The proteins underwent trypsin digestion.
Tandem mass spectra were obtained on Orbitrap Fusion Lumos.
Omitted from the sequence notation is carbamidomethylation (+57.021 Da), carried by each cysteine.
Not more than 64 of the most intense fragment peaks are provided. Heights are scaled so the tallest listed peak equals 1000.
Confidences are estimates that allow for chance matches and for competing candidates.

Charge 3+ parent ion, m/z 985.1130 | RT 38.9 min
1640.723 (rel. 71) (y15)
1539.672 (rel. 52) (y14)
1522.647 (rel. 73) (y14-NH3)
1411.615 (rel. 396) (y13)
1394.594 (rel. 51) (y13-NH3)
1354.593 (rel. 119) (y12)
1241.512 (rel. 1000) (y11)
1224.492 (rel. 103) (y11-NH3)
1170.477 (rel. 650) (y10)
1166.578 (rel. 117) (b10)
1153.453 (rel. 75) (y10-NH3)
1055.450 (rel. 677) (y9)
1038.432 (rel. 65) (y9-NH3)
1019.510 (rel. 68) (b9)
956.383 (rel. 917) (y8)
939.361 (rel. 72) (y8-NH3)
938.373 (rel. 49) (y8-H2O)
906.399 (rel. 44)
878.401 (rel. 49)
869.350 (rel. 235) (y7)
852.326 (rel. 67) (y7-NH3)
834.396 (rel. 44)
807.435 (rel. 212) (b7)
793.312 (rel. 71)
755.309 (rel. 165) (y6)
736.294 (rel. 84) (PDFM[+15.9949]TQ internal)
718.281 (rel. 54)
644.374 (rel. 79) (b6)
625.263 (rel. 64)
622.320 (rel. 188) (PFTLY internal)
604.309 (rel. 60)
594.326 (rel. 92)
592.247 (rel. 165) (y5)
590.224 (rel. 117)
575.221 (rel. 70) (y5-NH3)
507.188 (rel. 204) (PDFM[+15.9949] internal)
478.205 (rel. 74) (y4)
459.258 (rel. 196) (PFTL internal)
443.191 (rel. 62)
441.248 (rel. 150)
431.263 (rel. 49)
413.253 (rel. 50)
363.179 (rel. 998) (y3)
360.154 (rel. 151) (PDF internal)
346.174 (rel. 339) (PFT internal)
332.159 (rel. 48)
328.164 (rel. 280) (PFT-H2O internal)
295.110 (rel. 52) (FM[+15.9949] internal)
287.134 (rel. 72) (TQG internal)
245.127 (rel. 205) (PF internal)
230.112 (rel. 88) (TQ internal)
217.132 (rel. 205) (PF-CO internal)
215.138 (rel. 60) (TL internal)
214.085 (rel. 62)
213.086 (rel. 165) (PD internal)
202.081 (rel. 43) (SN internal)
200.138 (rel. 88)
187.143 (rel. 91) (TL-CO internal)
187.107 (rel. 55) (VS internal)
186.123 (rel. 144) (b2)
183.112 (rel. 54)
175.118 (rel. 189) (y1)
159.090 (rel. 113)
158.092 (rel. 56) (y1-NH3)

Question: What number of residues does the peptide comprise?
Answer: It contains 26 residues.

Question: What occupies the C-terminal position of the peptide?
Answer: Arginine, written R.

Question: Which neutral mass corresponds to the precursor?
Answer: The m/z less the proton mass (1.00728), all multiplied by 3, is 2952.317 Da.

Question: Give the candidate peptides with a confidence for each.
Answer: GKPFTLYPDFM[+15.9949]TQGIADVSNYNDGMR
Estimated confidence: 99%
Could also be: none found

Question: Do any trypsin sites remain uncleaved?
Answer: No missed sites.

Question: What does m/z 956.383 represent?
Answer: Peak m/z 956.383 -> y8: the last 8 residues (SNYNDGMR), charge 1+.